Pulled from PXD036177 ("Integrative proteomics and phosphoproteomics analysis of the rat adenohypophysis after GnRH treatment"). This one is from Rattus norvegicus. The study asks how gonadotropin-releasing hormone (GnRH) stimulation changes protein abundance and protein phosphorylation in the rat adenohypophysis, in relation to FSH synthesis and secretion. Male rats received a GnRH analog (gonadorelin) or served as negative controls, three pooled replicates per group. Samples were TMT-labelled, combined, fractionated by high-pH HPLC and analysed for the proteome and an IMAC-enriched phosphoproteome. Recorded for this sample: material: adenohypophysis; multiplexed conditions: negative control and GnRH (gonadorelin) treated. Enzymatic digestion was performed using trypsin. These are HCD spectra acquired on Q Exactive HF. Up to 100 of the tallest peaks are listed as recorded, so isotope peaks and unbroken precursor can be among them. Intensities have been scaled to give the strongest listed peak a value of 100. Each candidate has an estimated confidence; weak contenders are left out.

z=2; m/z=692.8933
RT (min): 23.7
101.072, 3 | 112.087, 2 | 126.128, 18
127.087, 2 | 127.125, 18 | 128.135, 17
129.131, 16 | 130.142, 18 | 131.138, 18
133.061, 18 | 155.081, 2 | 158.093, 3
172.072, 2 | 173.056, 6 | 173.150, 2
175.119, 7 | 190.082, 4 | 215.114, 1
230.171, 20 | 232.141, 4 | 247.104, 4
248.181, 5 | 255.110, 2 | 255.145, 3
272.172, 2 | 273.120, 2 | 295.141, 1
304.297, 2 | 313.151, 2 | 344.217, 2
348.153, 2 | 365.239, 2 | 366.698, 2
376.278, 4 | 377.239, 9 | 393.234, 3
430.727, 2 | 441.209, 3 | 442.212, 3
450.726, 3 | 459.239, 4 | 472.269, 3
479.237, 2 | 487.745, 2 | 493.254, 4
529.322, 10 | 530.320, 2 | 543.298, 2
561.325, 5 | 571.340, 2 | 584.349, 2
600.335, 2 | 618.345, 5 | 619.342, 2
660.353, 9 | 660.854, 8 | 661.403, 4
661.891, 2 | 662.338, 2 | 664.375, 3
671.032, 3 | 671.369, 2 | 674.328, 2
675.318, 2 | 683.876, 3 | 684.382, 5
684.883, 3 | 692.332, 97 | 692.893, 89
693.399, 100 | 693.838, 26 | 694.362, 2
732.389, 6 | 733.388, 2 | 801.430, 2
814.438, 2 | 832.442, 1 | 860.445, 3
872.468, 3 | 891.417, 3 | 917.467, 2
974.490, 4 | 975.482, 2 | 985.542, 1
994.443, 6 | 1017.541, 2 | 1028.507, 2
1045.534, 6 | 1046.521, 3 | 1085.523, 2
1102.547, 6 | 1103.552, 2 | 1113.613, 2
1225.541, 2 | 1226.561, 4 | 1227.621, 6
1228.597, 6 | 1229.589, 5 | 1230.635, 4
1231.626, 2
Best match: [TMT6plex]-NQVTEAIQPR (0.90)
Molecular formula: C56[13C]4H102N17[15N]O19
Mass error: +3.4 ppm
Bonds covered: 8 of 9
Source protein: ATP-dependent RNA helicase (Ddx10, D3ZBY5)
Position in protein: 538-547
Species: Rattus norvegicus
Precursor neutral mass: 1383.772 Da
Peak assignments: 175.12 -> y1, 272.17 -> y2, 584.35 -> y5, 814.44 -> y7, 344.22 -> b1, 472.27 -> b2, 571.34 -> b3, 801.43 -> b5, 872.47 -> b6, 985.54 -> b7, 1113.61 -> b8, 158.09 -> y1-NH3, 255.15 -> y2-NH3, 683.88 -> prec-H2O 2+, 684.38 -> prec-NH3 2+, 692.89 -> prec 2+, 101.07 -> imm Q, 112.09 -> imm R-NH3, 230.17 -> tag ion, 126.13 -> reporter ion, 127.13 -> reporter ion, 128.14 -> reporter ion, 129.13 -> reporter ion, 130.14 -> reporter ion, 131.14 -> reporter ion, 684.88 -> prec-NH3 2+ isotope, 693.40 -> prec 2+ isotope